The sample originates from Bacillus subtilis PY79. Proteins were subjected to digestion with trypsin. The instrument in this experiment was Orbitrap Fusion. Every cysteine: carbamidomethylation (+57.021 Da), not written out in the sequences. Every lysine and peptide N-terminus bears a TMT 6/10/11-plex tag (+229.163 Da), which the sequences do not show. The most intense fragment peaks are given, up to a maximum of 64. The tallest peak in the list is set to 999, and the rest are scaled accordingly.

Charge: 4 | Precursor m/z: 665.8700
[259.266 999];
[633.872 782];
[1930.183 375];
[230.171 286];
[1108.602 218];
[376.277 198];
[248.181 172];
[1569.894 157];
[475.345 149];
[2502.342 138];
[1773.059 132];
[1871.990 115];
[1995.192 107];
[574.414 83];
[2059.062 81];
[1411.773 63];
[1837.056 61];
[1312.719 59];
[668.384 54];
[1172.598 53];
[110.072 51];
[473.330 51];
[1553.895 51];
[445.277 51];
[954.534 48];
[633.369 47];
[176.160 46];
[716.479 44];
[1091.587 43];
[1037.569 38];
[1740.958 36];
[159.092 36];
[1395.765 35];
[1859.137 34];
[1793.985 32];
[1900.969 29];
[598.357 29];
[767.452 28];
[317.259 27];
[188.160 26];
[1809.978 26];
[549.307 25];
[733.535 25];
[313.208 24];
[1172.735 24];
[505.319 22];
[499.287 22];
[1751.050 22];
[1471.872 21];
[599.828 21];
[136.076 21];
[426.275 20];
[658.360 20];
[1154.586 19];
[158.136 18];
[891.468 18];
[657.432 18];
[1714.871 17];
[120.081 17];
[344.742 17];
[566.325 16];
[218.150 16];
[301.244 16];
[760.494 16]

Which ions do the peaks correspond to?
y1	376.28
y2	475.35
y3	574.41
y4	760.49
y7	1091.59
y10^2	891.47
b2	716.48
b4^2	549.31
b6	1569.89
b8	1740.96
imm Y	136.08
imm W	159.09
intact tag	230.17

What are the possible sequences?
KEYW[Dioxidation]KDGNCWVVK
Confidence in the match: high

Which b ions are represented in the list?
b2, b4, b6 and b8.

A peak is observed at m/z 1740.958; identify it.
The peak at m/z 1740.958 is assigned to b8, which represents the first 8 residues (KEYWKDGN), charge 1+.

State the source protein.
Spore coat protein G (cotG, P39801), residues 179 to 191.

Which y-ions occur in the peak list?
y1, y2, y3, y4, y7 and y10.